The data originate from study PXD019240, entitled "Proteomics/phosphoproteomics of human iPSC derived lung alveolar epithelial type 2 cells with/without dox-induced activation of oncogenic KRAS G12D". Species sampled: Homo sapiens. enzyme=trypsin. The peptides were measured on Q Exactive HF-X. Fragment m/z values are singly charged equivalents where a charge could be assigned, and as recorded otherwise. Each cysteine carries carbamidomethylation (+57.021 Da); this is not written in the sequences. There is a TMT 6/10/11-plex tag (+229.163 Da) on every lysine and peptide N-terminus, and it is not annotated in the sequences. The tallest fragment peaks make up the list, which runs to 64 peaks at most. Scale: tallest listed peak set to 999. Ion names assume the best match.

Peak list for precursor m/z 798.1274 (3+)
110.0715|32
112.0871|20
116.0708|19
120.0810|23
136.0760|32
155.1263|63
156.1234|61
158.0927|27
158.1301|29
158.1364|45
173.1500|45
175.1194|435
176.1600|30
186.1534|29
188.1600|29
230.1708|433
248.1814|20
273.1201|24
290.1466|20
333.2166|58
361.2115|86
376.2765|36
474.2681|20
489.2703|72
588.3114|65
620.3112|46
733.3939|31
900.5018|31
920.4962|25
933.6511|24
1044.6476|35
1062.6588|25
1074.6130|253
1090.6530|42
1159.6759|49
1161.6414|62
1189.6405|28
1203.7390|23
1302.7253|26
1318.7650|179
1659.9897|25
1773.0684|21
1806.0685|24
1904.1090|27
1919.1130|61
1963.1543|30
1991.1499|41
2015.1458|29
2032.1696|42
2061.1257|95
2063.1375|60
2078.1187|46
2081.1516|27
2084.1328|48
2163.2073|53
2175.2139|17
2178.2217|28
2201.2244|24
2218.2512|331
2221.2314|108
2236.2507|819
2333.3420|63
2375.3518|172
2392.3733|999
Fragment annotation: 175.1194 = y1, 290.1466 = y2, 474.2681 = y4, 588.3114 = y5, 1074.6130 = y7, 1189.6405 = y8, 1302.7253 = y9, 1659.9897 = y10, 1773.0684 = y11, 1904.1090 = y12, 2032.1696 = y13, 361.2115 = b1, 489.2703 = b2, 620.3112 = b3, 733.3939 = b4, 1090.6530 = b5, 1203.7390 = b6, 1318.7650 = b7, 1919.1130 = b10, 2218.2512 = b13, 158.0927 = y1-NH3, 273.1201 = y2-NH3, 2015.1458 = y13-NH3, 2201.2244 = b13-NH3, 333.2166 = a1, 1062.6588 = a5, 2392.3733 = parent, 112.0871 = R-NH3 immonium, 230.1708 = intact tag
Best match: MQMLKLDKENALDR (more likely than not, 80%) or MQMLKLDKENAIDR (less likely, 20%)
I/L variants: identical fragment masses.
Measured neutral mass: 2391.360 Da